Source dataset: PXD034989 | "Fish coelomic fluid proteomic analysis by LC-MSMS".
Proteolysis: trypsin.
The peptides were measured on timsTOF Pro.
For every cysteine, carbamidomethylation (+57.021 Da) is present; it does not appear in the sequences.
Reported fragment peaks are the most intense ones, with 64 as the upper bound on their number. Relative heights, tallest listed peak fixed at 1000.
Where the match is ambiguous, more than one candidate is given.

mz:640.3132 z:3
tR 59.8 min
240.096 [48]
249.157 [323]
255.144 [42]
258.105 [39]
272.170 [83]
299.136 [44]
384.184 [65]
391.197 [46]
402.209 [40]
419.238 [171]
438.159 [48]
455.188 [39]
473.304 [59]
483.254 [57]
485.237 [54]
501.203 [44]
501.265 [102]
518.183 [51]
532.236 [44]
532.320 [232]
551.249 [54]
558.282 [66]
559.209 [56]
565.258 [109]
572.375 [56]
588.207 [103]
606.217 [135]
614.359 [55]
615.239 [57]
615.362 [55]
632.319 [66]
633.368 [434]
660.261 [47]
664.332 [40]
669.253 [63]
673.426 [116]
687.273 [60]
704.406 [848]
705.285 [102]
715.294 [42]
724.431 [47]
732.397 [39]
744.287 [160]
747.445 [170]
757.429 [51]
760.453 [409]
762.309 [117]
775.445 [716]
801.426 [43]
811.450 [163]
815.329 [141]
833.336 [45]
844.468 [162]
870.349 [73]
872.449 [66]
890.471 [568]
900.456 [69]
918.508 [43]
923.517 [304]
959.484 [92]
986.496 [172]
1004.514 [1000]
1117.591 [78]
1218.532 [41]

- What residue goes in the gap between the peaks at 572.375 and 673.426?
  Measured gap 101.051 versus residue mass 101.048: a match to threonine (T).

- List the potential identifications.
  QETCSVGAYYSTVNVIK
Confidence: 99%

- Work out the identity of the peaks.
  b2-H2O 240.096
b2 258.105
int(VGAY) 391.197
int(GAYY) 455.188
y4 473.304
y5 572.375
b5-H2O 588.207
b5 606.217
y6 673.426
b6-H2O 687.273
b6 705.285
b7-H2O 744.287
y7 760.453
b7 762.309
b8-H2O 815.329
b8 833.336
y8 923.517

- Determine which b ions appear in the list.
  b2, b5, b6, b7 and b8.

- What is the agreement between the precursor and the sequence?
  Theory gives m/z 640.3120; the error is then +1.8 ppm.